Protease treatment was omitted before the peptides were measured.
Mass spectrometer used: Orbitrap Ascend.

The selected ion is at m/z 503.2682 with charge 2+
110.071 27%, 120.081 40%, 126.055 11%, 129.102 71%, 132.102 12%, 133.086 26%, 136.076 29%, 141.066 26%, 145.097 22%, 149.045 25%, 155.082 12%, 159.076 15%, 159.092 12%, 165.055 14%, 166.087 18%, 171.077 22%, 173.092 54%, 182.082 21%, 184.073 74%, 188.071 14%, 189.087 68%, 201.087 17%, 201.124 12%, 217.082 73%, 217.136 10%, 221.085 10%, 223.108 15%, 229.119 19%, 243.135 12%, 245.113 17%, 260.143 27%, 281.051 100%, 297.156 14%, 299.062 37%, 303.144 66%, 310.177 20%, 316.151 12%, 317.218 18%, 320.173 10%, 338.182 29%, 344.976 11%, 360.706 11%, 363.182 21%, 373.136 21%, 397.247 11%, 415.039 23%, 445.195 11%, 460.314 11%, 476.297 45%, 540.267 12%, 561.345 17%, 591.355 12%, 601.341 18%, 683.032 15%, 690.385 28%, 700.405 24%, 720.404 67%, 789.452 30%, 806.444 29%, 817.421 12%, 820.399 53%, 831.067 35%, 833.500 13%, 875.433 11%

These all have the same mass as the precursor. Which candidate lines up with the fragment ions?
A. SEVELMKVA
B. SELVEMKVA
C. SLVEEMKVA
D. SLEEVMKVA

Candidate A. The matched b and y ions number 8 for A, 4 for B, 3 for C and 3 for D.

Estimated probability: 99%
Identified fragments:
- 217.082: b2
- 189.087: a2
- 789.452: y7
- 690.385: y6
- 317.218: y3
- 561.345: y5
- 316.151: b3
- 817.421: b7
- 540.267: b5-H2O
- 445.195: b4